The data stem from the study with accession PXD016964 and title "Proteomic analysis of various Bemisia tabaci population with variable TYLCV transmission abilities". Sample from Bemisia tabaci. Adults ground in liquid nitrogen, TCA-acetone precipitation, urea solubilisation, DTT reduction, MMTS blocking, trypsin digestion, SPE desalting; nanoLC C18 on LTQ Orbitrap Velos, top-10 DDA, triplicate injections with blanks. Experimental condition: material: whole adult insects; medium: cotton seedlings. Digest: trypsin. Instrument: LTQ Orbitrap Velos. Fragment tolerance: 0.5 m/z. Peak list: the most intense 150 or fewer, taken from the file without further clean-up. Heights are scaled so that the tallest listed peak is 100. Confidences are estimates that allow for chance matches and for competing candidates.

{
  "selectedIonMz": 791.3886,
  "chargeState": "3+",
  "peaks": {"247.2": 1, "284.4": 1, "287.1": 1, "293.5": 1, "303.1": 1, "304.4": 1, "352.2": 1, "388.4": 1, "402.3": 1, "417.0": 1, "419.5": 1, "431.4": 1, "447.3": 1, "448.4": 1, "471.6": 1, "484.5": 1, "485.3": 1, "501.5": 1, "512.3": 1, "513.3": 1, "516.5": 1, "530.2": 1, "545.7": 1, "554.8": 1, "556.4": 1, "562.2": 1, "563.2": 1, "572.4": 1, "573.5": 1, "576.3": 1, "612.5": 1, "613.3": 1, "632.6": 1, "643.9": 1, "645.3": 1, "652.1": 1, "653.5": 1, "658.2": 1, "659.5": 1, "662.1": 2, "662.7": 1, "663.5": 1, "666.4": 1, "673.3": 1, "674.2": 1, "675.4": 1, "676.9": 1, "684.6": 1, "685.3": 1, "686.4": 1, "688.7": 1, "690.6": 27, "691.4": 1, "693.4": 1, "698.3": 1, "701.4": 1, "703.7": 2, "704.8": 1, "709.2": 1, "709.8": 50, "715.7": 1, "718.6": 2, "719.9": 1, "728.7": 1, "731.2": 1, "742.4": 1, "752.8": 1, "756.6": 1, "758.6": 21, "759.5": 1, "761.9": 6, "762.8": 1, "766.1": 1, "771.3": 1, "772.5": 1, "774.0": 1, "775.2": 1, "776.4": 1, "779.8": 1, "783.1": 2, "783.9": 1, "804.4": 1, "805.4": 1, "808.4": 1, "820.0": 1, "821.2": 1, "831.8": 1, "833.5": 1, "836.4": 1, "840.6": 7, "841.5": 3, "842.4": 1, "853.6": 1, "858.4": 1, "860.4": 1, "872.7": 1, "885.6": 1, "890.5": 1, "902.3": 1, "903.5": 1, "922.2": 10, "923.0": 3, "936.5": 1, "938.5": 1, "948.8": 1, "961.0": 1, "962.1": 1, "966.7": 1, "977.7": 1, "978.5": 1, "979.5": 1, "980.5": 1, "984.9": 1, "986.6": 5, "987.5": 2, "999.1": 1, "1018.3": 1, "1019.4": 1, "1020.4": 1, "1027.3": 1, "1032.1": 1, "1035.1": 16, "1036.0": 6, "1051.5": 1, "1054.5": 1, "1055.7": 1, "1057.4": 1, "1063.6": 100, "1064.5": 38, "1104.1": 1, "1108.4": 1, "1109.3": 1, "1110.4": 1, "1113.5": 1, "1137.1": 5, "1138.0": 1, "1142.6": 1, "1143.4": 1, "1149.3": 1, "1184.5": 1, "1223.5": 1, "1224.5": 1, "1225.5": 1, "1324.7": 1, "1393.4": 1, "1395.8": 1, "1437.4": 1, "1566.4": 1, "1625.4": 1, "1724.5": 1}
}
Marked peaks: 1063.6 is y18^2; 709.8 is y18^3 or y12-H2O^2; 690.6 is y17^3; 758.6 is y19^3; 1035.1 is y17^2; 922.2 is y15^2; 840.6 is y14^2; 761.9 is b13-H2O^2; 1137.1 is y19^2; 986.6 is y16^2; 783.1 is y13^2
What it could be:
1) VFGPEYDELVDEFMEAVVKR	99%
Modifications: none | Chemical formula: C108H162N24O34S | Monoisotopic mass: 2371.1406 Da | Intensity explained: 71% | Cleavages seen: 7 of 19 | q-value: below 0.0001 | Taxon: Bemisia tabaci